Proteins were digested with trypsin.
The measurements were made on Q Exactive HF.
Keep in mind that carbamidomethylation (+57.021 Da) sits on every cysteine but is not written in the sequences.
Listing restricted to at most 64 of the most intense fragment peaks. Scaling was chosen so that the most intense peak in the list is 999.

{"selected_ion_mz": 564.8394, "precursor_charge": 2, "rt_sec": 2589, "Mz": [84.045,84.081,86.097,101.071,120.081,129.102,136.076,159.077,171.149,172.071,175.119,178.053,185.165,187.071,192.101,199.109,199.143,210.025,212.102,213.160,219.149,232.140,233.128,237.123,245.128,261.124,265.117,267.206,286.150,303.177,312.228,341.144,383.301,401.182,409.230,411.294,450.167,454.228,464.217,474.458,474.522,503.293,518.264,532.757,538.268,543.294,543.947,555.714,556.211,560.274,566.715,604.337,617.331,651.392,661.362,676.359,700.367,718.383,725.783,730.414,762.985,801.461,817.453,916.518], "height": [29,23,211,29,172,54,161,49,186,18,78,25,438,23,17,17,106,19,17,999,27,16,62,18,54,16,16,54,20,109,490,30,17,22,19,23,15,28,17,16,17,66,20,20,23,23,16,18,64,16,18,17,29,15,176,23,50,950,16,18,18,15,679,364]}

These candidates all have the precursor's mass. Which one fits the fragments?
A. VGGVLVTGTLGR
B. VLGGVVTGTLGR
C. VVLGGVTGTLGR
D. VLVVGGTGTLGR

Candidate D, VLVVGGTGTLGR.

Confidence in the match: confident, 99%
Identified fragments:
213.160 b2+
718.383 y8+
817.453 y9+
312.228 b3+
185.165 a2+
916.518 y10+
86.097 immonium L/I
171.149 int VV-CO
661.362 y7+
199.143 int VV
175.119 y1+
503.293 y5+
700.367 y8-H2O+
159.077 int GT
411.294 b4+
409.230 y9++
604.337 y6+
383.301 a4+
232.140 y2+